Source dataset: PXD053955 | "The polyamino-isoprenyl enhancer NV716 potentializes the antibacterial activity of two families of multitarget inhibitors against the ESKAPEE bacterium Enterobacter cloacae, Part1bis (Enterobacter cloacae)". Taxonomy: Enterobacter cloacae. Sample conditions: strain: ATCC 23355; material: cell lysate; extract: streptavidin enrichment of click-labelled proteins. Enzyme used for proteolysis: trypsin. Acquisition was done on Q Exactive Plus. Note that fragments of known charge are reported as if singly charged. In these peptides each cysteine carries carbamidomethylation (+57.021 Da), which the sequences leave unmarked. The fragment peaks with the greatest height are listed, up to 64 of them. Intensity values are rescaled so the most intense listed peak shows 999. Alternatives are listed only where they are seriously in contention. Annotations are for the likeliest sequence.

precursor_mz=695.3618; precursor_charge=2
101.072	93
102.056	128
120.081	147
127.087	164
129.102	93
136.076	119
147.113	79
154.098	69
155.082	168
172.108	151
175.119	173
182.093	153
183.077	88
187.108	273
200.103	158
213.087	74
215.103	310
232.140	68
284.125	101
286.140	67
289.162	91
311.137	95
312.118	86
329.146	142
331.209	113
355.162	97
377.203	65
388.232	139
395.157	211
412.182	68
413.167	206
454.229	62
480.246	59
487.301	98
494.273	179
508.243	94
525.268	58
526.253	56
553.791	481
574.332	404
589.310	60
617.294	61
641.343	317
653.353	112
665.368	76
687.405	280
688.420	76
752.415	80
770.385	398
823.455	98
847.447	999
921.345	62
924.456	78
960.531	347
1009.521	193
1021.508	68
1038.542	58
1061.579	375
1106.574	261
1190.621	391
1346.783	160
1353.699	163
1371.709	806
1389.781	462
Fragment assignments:
y1 +R: 175.119
y2 +N: 289.162
y3 +V: 388.232
y4 +V: 487.301
y5 +S: 574.332
y7 +CL: 847.447
y8 +L: 960.531
y9 +T: 1061.579
y10 +E: 1190.621
b2 +QA: 200.103
b3 +E: 329.146
b2-H2O: 182.093
b2-NH3: 183.077
b3-H2O: 311.137
b3-NH3: 312.118
b4-H2O: 412.182
b4-NH3: 413.167
b5-H2O: 525.268
b5-NH3: 526.253
a1: 101.072
a2: 172.108
internal-SV: 187.108
imm(E): 102.056
Shortlist:
1) QAETLCLSVVNR (0.99)
Molecular formula: C57H100N18O20S
Mass error: +0.6 ppm
Bond coverage: 9 of 11
Organism: Enterobacter cloacae
Observed mass: 1388.709 Da